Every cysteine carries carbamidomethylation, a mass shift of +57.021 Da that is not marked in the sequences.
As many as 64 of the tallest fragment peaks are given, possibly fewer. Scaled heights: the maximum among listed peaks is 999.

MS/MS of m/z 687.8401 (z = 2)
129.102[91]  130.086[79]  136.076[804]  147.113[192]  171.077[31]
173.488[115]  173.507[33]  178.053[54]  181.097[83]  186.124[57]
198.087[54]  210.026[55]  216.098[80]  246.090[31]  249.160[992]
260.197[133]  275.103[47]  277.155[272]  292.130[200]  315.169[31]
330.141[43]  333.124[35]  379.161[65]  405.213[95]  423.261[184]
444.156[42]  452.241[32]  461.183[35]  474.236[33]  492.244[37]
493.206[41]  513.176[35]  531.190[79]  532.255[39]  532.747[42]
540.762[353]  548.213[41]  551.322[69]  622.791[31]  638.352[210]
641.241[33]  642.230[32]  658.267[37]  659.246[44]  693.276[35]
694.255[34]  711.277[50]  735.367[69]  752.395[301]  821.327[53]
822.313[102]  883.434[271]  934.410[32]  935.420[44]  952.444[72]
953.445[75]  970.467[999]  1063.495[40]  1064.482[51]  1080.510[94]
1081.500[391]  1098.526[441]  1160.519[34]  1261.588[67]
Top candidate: LYQSMNSQYLK
Confidence: 0.99
Theoretical neutral mass: 1373.6649 Da
Mass error: +0.5 ppm
Matched intensity: 82%
Backbone bonds with an ion: 10 of 10
Peak labels: y1-H2O at 129.102 | y1-NH3 at 130.086 | Imm-Y at 136.076 | y1 at 147.113 | int QS-H2O at 198.087 | int QS at 216.098 | int MN at 246.090 | a2 at 249.160 | y2 at 260.197 | b2 at 277.155 | int YQ at 292.130 | int NSQ at 330.141 | int SMN at 333.124 | int YQS at 379.161 | b3 at 405.213 | y3 at 423.261 | int QSMN at 461.183 | b4-H2O at 474.236 | b4 at 492.244 | int NSQY at 493.206 | y9-H2O^2 at 540.762 | y4 at 551.322 | y10-NH3^2 at 622.791 | y5 at 638.352 | y6-NH3 at 735.367 | y6 at 752.395 | y7 at 883.434 | b8-H2O at 934.410 | y8-NH3 at 953.445 | y8 at 970.467 | y9-H2O at 1080.510 | y9-NH3 at 1081.500 | y9 at 1098.526 | y10 at 1261.588

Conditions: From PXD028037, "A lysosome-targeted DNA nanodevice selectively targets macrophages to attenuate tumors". The sample comes from Mus musculus. The sample was digested using trypsin. Tandem mass spectra were obtained on Orbitrap Fusion Lumos by means of HCD fragmentation.